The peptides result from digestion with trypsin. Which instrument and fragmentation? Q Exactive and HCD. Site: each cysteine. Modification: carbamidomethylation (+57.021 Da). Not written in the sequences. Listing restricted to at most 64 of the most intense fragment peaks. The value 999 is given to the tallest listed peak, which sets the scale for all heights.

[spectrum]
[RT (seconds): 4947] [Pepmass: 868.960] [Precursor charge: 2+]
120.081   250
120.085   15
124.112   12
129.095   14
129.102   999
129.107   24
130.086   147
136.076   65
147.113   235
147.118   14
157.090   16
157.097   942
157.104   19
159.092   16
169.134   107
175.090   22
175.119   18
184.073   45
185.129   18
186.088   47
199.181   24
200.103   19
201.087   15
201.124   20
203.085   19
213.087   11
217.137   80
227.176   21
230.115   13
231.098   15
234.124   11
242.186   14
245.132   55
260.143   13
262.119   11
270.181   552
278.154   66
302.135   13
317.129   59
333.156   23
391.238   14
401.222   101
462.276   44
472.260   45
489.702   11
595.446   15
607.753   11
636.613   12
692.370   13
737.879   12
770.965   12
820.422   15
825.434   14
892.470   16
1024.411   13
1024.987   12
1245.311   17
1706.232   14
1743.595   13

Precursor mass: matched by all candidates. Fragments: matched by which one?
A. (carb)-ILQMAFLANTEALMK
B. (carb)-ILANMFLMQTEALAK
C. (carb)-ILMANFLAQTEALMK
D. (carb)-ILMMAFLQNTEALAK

C, (carb)-ILMANFLAQTEALMK. Counting the matched b and y ions gives 7 for A, 3 for B, 10 for C and 4 for D.

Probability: 0.90
Peak assignments:
m/z 129.102: a1
m/z 157.097: b1
m/z 270.181: b2
m/z 120.081: immonium F
m/z 147.113: y1
m/z 130.086: y1-NH3
m/z 401.222: b3
m/z 217.137: int(LM-CO)
m/z 278.154: y2
m/z 317.129: int(MAN)
m/z 245.132: int(LM)
m/z 186.088: int(AN)
m/z 472.260: b4
m/z 462.276: y4
m/z 333.156: int(ANF)
m/z 175.090: int(MA-CO)
m/z 203.085: int(MA)
m/z 200.103: int(AQ)
m/z 185.129: int(LA)
m/z 820.422: y7
m/z 201.087: int(EA)
m/z 231.098: int(TE)
m/z 242.186: a2
m/z 391.238: y3
m/z 260.143: y2-H2O
m/z 692.370: y6
m/z 230.115: int(QT)
m/z 302.135: int(TEA)
m/z 213.087: int(TE-H2O)
m/z 262.119: int(NF)
m/z 234.124: int(NF-CO)